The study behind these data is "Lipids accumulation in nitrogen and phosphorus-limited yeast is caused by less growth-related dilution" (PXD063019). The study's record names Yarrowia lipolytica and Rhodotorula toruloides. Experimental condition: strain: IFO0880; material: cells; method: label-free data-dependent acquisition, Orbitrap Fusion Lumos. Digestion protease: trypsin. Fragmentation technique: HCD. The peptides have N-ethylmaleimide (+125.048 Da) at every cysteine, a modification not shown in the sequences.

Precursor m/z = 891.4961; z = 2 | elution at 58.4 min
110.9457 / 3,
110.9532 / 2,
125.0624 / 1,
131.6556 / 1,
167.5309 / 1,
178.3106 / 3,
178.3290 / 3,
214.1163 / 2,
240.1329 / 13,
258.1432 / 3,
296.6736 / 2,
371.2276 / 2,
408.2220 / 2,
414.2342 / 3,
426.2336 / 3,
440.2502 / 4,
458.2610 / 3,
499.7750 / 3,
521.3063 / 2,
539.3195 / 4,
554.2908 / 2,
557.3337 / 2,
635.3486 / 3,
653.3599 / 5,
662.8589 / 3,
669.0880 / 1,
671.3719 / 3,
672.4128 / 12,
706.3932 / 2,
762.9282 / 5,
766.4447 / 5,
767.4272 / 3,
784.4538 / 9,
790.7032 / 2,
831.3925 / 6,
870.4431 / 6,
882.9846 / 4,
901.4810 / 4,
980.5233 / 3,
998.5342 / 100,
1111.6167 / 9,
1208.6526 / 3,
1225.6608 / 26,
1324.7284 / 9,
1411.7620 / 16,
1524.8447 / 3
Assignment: GTVLSVNIPGGDGAGALRK (90%)
Formula: C76H132N24O25 | Calculated monoisotopic mass: 1780.9795 Da | Share of listed intensity explained: 83% | Cleavages seen: 8 of 18 | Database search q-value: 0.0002 | Neutral mass: 1780.978 Da | Order taken from the database: G1-V3, G10-D12, G13-K19
Fragment ions:
110.9457 / 3 unassigned,
110.9532 / 2 unassigned,
125.0624 / 1 unassigned,
131.6556 / 1 unassigned,
167.5309 / 1 unassigned,
178.3106 / 3 unassigned,
178.3290 / 3 unassigned,
214.1163 / 2 internal-VN,
240.1329 / 13 b3-H2O,
258.1432 / 3 b3,
296.6736 / 2 unassigned,
371.2276 / 2 b4,
408.2220 / 2 unassigned,
414.2342 / 3 internal-LSVN,
426.2336 / 3 unassigned,
440.2502 / 4 b5-H2O,
458.2610 / 3 b5,
499.7750 / 3 y11++,
521.3063 / 2 unassigned,
539.3195 / 4 b6-H2O,
554.2908 / 2 unassigned,
557.3337 / 2 unassigned,
635.3486 / 3 unassigned,
653.3599 / 5 b7-H2O,
662.8589 / 3 unassigned,
669.0880 / 1 unassigned,
671.3719 / 3 b7,
672.4128 / 12 y7,
706.3932 / 2 unassigned,
762.9282 / 5 y16++,
766.4447 / 5 b8-H2O,
767.4272 / 3 b8-NH3,
784.4538 / 9 b8,
790.7032 / 2 unassigned,
831.3925 / 6 unassigned,
870.4431 / 6 unassigned,
882.9846 / 4 p-NH3++,
901.4810 / 4 y10,
980.5233 / 3 y11-H2O,
998.5342 / 100 y11,
1111.6167 / 9 y12,
1208.6526 / 3 unassigned,
1225.6608 / 26 y13,
1324.7284 / 9 y14,
1411.7620 / 16 y15,
1524.8447 / 3 y16